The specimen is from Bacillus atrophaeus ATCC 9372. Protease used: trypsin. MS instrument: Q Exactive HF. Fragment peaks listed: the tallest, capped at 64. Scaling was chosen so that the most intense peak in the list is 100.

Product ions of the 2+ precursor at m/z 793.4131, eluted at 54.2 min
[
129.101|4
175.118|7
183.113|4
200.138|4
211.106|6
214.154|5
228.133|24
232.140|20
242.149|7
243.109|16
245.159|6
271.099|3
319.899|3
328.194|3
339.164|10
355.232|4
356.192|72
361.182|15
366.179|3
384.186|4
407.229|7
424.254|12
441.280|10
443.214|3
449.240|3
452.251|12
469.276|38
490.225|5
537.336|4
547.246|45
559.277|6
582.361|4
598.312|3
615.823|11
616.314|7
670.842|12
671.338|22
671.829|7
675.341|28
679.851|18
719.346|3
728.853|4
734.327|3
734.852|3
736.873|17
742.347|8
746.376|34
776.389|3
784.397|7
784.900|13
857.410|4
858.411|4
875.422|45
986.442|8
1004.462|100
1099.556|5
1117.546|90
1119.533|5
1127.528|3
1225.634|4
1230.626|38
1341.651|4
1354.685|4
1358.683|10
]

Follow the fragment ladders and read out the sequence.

The precursor ion at m/z 793.4131 carries charge 2+, so its neutral mass is 1584.812 Da.

y-ion series, C-terminus onward, starting at 19.018 (water plus a proton):
y1 175.118: +156.100 = R
y2 232.140: +57.022 = G
y3 361.182: +129.042 = E
y4 490.225: +129.043 = E
y5 547.246: +57.021 = G
y6 675.341: +128.095 = K
y7 746.376: +71.035 = A
y8 875.422: +129.046 = E
y9 1004.462: +129.040 = E
y10 1117.546: +113.084 = L/I
y11 1230.626: +113.080 = L/I
y12 1358.683: +128.057 = Q
Gap between the last y ion and the whole peptide (MH+): 227.14 = possibly A + R, or L/I + N, or Q + V (order not shown)

Series: b; read from: N-terminus; start: a proton (1.007):
b2 228.133: +227.126 = possibly A + R, or L/I + N, or Q + V (order not shown)
b3 356.192: +128.059 = Q
b4 469.276: +113.084 = L/I
b5 582.361: +113.085 = L/I
b? 1225.634: +643.273 = a gap (residues unknown)
b? 1354.685: +129.051 = E
Gap from the last b ion to MH+ - H2O: 213.12 = possibly G + R, or N + V (order not shown)

Combined: [gap 227.126]QLLEEAKGEEGR. These steps give only the mass of each gap. I and L are not distinguished.

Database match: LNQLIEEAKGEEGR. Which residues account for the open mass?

LN weighs 227.127, for the gap of 227.126.
The peptide's calculated mass is 1584.811 Da.

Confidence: almost certain, 99%
Ion assignments: 175.118 -> y1+, 232.140 -> y2+, 361.182 -> y3+, 490.225 -> y4+, 547.246 -> y5+, 675.341 -> y6+, 746.376 -> y7+, 875.422 -> y8+, 1004.462 -> y9+, 1117.546 -> y10+, 559.277 -> y10++, 1230.626 -> y11+, 615.823 -> y11++, 1358.683 -> y12+, 679.851 -> y12++, 736.873 -> y13++, 228.133 -> b2+, 356.192 -> b3+, 469.276 -> b4+, 582.361 -> b5+, 1225.634 -> b11+, 1354.685 -> b12+, 857.410 -> y8-H2O+, 986.442 -> y9-H2O+, 1341.651 -> y12-NH3+, 670.842 -> y12-H2O++, 671.338 -> y12-NH3++, 211.106 -> b2-NH3+, 339.164 -> b3-NH3+, 452.251 -> b4-NH3+, 200.138 -> a2+, 328.194 -> a3+, 441.280 -> a4+, 784.900 -> precursor-NH3++, 214.154 -> internal QL-CO, 242.149 -> internal QL, 243.109 -> internal NQ, 355.232 -> internal QLI, 443.214 -> internal IEEA, 858.411 -> y8-H2O+ iso1